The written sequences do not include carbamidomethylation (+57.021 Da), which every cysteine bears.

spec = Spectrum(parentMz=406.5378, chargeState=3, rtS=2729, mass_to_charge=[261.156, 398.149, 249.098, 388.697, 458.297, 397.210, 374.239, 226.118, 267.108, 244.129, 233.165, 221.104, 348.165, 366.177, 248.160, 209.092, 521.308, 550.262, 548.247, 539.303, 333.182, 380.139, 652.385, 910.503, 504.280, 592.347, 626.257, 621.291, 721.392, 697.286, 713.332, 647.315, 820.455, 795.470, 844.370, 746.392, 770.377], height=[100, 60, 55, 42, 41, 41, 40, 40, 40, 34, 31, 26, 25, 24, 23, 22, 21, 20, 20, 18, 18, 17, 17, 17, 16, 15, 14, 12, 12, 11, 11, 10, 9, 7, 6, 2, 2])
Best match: MEHVEAFINK
Confidence: 99%
PTMs: none | Theoretical neutral mass: 1216.5910 Da | Backbone bonds with an ion: 6 of 9 | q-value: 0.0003 | Taxon: Salmo salar
Matched peaks: 261.156 [y2], 398.149 [b3], 374.239 [y3], 244.129 [y2-NH3], 348.165 [int. EHV-H2O], 366.177 [int. EHV], 521.308 [y4], 380.139 [b3-H2O], 504.280 [y4-NH3], 592.347 [y5], 626.257 [b5], 721.392 [y6], 697.286 [b6], 820.455 [y7], 844.370 [b7]

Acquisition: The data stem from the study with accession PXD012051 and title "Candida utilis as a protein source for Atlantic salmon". The sample is from Salmo salar. Digestion protease: trypsin. What were the spectra measured on? Q Exactive.